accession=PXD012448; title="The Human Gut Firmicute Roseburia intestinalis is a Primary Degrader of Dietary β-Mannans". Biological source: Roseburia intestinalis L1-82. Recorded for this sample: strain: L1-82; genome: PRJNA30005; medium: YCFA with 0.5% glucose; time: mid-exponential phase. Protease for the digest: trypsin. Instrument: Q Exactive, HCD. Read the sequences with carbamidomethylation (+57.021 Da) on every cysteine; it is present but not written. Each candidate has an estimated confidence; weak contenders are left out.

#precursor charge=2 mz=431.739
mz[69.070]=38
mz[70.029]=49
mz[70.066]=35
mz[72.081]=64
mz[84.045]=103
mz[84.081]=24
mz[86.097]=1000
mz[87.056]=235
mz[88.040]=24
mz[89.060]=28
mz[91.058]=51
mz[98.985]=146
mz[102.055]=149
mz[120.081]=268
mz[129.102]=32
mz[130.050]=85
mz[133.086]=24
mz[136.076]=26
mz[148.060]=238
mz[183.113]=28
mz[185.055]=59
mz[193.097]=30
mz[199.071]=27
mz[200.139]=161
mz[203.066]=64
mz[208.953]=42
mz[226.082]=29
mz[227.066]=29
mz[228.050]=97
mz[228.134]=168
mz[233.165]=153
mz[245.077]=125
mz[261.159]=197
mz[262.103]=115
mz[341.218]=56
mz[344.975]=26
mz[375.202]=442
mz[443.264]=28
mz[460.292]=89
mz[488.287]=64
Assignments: imm. L/I = 86.097, b3 = 375.202, imm. F = 120.081, y1 = 148.060, imm. N = 87.056, b2 = 261.159, LN internal = 228.134, LN-CO internal = 200.139, a2 = 233.165, imm. E = 102.055, y2-NH3 = 245.077, y2 = 262.103, imm. E-H2O = 84.045, a4 = 460.292, y1-H2O = 130.050, b4 = 488.287, LNI internal = 341.218
Likeliest peptide: FLNIINE
Estimated probability: 45%
Alternatives: FLNILNE, 45%
Leucine and isoleucine cannot be told apart here.
Precursor neutral mass: 861.463 Da